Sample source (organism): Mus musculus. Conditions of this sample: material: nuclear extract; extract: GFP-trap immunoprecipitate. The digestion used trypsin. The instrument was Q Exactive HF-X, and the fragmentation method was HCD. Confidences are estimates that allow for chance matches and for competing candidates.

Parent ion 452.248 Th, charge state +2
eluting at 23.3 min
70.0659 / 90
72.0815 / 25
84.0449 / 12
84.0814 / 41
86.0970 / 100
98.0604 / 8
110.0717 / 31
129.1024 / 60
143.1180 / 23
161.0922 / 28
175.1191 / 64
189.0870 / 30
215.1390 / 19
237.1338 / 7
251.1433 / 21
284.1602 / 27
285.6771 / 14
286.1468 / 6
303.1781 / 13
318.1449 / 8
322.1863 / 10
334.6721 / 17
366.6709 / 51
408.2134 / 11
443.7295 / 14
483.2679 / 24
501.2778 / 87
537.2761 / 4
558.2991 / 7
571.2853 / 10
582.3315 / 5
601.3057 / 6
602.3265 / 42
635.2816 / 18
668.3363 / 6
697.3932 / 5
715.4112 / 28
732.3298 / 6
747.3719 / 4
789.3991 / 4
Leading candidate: STLTPTQR (firm)
Chemical formula: C37H66N12O14
Calculated mass: 902.4821 Da
Share of listed intensity explained: 60%
Backbone bonds with an ion: 5 of 7
From protein: Nuclear receptor corepressor 1 (Ncor1, Q60974)
Neutral mass: 902.481 Da
Residues the ladder does not order: S1-T2, P5-T6
Fragment assignments: y1 +R = 175.1191 | y2 +Q = 303.1781 | y4 +PT = 501.2778 | y4 2+ = 251.1433 | y5 +T = 602.3265 | y6 +L = 715.4112 | b2 +ST = 189.0870 | y4-H2O = 483.2679 | y6-H2O = 697.3932 | b3-H2O = 284.1602 | a2 = 161.0922 | internal TL = 215.1390 | imm(P) = 70.0659 | imm(Q-NH3) = 84.0449 | imm(L/I) = 86.0970